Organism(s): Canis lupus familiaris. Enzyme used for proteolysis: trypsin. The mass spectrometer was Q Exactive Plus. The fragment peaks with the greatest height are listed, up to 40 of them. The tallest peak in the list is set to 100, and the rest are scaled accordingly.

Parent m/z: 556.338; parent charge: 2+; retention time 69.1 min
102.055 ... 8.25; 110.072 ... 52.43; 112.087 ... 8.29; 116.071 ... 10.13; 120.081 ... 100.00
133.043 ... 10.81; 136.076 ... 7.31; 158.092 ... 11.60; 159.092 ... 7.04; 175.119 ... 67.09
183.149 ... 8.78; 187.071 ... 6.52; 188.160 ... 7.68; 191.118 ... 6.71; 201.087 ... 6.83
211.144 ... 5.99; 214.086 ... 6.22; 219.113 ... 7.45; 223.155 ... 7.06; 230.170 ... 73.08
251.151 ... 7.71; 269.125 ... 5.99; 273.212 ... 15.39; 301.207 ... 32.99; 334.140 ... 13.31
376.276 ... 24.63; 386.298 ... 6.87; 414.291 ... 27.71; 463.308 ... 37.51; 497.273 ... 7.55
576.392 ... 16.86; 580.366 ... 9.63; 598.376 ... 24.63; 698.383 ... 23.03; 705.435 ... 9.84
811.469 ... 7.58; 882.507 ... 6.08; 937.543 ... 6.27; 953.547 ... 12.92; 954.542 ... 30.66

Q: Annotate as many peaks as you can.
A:
102.055: E immonium
112.087: R-NH3 immonium
158.092: y1-NH3
175.119: y1
230.170: tag ion
273.212: a1
301.207: b1
386.298: a2
414.291: b2
497.273: y4-NH3
580.366: b4-H2O
598.376: b4
698.383: y6
811.469: y7

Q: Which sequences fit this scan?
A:
1) [TMT6plex]-ALPSPIER, 0.99